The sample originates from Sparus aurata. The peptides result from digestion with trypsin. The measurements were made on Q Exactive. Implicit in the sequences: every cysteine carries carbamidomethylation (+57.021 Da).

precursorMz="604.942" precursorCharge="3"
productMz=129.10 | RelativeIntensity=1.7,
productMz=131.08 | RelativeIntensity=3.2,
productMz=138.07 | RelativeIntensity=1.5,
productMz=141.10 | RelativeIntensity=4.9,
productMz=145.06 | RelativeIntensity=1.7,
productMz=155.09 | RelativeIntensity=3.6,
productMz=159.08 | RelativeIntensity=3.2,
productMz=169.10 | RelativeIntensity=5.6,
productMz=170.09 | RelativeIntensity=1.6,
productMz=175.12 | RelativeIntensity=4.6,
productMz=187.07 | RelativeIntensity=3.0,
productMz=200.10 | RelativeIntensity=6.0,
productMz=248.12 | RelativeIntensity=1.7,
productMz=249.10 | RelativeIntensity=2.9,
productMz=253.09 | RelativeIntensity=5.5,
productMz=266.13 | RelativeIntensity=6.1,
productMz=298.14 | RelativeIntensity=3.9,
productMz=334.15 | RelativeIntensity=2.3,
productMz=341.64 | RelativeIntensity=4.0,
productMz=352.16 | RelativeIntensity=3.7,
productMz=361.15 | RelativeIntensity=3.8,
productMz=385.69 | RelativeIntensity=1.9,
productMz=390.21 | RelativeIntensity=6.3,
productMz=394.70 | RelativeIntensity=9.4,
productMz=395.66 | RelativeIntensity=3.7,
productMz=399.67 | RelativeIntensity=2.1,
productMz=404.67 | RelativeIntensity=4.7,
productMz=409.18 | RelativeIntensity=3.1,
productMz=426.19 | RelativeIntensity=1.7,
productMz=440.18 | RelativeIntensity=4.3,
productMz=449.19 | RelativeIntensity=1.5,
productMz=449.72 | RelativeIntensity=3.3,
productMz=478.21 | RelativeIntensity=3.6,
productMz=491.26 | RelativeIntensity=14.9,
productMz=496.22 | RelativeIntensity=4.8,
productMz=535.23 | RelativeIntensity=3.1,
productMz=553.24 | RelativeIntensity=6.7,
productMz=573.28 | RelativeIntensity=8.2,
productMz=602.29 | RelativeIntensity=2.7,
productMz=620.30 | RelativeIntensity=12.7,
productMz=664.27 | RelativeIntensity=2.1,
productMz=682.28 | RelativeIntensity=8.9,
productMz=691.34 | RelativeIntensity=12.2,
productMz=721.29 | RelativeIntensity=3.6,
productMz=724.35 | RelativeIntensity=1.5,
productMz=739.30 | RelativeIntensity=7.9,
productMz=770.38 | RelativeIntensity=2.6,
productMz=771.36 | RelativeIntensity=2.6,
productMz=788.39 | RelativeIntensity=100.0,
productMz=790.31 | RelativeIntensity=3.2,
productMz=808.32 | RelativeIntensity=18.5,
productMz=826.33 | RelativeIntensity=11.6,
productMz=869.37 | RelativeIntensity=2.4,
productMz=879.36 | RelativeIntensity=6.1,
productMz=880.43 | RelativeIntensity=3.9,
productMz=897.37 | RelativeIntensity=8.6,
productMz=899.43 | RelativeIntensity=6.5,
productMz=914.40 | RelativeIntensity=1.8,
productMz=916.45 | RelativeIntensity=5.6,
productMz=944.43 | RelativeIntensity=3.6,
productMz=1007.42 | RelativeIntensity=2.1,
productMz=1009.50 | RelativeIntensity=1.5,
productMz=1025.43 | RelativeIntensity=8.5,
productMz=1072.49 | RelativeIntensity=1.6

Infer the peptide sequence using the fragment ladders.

With a charge of 3+, the precursor at m/z 604.942 amounts to 1811.804 Da as a neutral molecule.

y series, reading in from the C-terminus, initial value water plus a proton (19.018):
y1 175.12: +156.10 = R
y? 390.21: +215.09 = perhaps N + T, or Q + S (order unknown)
y? 491.26: +101.05 = T
y? 620.30: +129.04 = E
y? 691.34: +71.04 = A
y? 788.39: +97.05 = P
y? 916.45: +128.06 = Q
Going from the last y ion to the whole peptide (MH+): 896.36 = an unread stretch

Start at 1.007 (a proton) and follow the b series from the N-terminus:
b2 253.09: +252.08 = perhaps D + H (order unknown)
b3 352.16: +99.07 = V
b4 409.18: +57.02 = G
b5 496.22: +87.04 = S
b6 553.24: +57.02 = G
b7 682.28: +129.04 = E
b8 739.30: +57.02 = G
b9 826.33: +87.03 = S
b10 897.37: +71.04 = A
b11 1025.43: +128.06 = Q

These singly charged ions give only part of the sequence: {252.08}VGSGEGSAQPAET{215.09}R.

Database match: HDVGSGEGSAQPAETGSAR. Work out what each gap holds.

252.08 = HD (calculated 252.086)
215.09 = GSA (calculated 215.091)
Whole peptide: calculated 1811.803 Da, measured 1811.804.

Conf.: 0.99
Annotation: int SA-28 131.08 | int PA-28 141.10 | int GS 145.06 | int SA 159.08 | int PA 169.10 | y1 175.12 | int GE 187.07 | int AQ 200.10 | b2 253.09 | int PAE 298.14 | b3-18 334.15 | b7^2 341.64 | b3 352.16 | b8-18^2 361.15 | y8-18^2 385.69 | y4 390.21 | y8^2 394.70 | b9-18^2 404.67 | b4 409.18 | b10-18^2 440.18 | b10^2 449.19 | y9-18^2 449.72 | b5-18 478.21 | y5 491.26 | b5 496.22 | b6-18 535.23 | b6 553.24 | y6-18 602.29 | y6 620.30 | b7-18 664.27 | b7 682.28 | y7 691.34 | b8-18 721.29 | b8 739.30 | y8-18 770.38 | y8-17 771.36 | y8 788.39 | b9-18 808.32 | b9 826.33 | a10 869.37 | b10-18 879.36 | b10 897.37 | y9-17 899.43 | y9 916.45 | b11-18 1007.42 | b11 1025.43